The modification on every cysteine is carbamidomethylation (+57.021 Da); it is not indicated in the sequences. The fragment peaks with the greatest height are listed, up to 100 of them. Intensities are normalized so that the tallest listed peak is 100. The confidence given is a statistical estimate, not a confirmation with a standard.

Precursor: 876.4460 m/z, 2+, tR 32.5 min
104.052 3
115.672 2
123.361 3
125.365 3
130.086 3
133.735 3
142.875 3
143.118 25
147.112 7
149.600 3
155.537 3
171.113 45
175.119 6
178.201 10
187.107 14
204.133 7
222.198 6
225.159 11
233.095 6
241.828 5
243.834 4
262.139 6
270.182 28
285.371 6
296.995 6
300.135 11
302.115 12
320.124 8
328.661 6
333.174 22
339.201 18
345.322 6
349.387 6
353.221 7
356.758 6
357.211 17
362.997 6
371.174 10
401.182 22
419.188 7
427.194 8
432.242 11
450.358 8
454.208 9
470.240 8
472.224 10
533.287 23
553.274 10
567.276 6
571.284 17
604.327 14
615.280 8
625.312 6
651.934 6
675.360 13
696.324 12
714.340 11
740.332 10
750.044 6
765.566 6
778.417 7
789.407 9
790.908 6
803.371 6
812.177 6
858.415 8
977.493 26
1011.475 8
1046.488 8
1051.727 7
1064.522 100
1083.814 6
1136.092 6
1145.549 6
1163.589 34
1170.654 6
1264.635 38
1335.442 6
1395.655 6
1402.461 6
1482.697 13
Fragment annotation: 147.112 = y1 +K, 262.139 = y2 +D, 333.174 = y3 +A, 432.242 = y4 +V, 533.287 = y5 +T, 604.327 = y6 +A, 675.360 = y7 +A, 789.407 = y8 +N, 977.493 = y10 +TS, 1064.522 = y11 +S, 1163.589 = y12 +V, 1264.635 = y13 +T, 1395.655 = y14 +M, 1482.697 = y15 +S, 171.113 = b2 +AV, 270.182 = b3 +V, 357.211 = b4 +S, 130.086 = y1-NH3, 858.415 = y9-H2O, 1046.488 = y11-H2O, 339.201 = b4-H2O, 470.240 = b5-H2O, 571.284 = b6-H2O, 143.118 = a2, 187.107 = internal VS, 233.095 = internal MT, 302.115 = internal SMT-H2O, 320.124 = internal SMT, 104.052 = Imm-M
Rank 1: AVVSMTVSTSNAATVADK
Confidence in the match: 99%
Chemical formula: C72H126N20O28S; Share of listed intensity explained: 60%; Stretches of unproven order: A1-V2, T9-S10

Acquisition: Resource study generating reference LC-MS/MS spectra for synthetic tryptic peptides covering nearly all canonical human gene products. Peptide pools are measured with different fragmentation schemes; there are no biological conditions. Recorded for this sample: run type: standard. Fragmentation used: HCD. Source: synthetic peptides.